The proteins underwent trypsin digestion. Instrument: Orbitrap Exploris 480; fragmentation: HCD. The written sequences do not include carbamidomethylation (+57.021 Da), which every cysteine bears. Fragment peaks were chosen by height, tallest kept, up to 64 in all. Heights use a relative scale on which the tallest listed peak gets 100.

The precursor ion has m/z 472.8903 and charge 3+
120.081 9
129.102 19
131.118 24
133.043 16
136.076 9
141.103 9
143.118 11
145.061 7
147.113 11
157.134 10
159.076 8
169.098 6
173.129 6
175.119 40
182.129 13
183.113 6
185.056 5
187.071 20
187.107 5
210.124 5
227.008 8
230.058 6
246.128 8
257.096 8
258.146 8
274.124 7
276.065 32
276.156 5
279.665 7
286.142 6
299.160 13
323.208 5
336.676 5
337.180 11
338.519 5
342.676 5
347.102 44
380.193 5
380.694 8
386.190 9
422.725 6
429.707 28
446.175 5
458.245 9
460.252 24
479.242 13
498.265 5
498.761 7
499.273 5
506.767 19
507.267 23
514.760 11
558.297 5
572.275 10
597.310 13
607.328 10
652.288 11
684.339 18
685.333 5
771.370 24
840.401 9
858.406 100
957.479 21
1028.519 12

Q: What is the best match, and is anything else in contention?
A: ICN[+0.9840]AVSSSHGLDR
P(correct): 99%
Competing matches: none

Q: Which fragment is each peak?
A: y_1 +R = 175.119 | y_4 +GLD = 460.252 | y_5 +H = 597.310 | y_5++ = 299.160 | y_6 +S = 684.339 | y_6++ = 342.676 | y_7 +S = 771.370 | y_7++ = 386.190 | y_8 +S = 858.406 | y_8++ = 429.707 | y_9 +V = 957.479 | y_9++ = 479.242 | y_10 +A = 1028.519 | y_10++ = 514.760 | y_11++ +N[+0.9840] = 572.275 | y_12++ +C = 652.288 | b_2 +IC = 274.124 | y_8-H2O = 840.401 | a_2 = 246.128 | internal N[+0.9840]A-CO = 159.076 | internal VS-H2O = 169.098 | internal N[+0.9840]A = 187.071 | internal VS = 187.107 | internal AVS = 258.146 | internal CN[+0.9840] = 276.065 | internal N[+0.9840]AV = 286.142 | internal CN[+0.9840]A = 347.102 | immonium C(cam) = 133.043

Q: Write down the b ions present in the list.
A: b2.

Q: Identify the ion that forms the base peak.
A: It is y_8 at m/z 858.406: the last 8 residues (SSSHGLDR), charge 1+.